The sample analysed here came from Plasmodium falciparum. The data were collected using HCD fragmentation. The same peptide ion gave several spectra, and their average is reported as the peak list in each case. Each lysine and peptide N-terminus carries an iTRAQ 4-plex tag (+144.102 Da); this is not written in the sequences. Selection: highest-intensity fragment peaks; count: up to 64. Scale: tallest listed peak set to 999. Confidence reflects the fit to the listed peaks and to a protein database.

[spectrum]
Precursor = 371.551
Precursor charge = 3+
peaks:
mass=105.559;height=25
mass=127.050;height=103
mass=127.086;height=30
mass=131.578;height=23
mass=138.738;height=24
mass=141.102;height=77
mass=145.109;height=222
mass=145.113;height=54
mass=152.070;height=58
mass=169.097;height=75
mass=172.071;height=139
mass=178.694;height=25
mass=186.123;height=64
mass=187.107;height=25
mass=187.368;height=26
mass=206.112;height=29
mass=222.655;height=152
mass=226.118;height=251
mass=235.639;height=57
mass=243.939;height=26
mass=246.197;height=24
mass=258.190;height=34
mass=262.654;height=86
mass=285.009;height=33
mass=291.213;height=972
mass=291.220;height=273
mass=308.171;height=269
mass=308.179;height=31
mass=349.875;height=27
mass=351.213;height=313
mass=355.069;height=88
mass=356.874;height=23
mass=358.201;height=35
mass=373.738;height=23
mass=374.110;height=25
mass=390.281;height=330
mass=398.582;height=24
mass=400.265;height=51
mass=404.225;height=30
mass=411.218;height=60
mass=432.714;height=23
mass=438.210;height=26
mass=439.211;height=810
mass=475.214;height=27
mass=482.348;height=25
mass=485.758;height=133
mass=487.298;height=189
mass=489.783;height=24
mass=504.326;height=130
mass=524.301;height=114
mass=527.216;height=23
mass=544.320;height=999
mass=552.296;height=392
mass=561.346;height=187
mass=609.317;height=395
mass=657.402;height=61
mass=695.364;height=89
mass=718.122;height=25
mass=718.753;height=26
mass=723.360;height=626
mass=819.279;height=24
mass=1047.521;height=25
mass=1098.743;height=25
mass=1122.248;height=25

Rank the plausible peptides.
YMIGNVK - 0.99

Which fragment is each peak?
{"tag ion": 145.109, "internal GN": 172.071, "y1": 291.213, "b1": 308.171, "y2": 390.281, "a2": 411.218, "b2": 439.211, "y3-NH3": 487.298, "y3": 504.326, "a3": 524.301, "y4-NH3": 544.320, "b3": 552.296, "y4": 561.346, "b4": 609.317, "y5-NH3": 657.402, "a5": 695.364, "b5": 723.360}

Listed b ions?
b1, b2, b3, b4 and b5.

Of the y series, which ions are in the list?
y1, y2, y3 and y4.

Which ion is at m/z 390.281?
That peak, m/z 390.281, is y2: the last 2 residues (VK), charge 1+.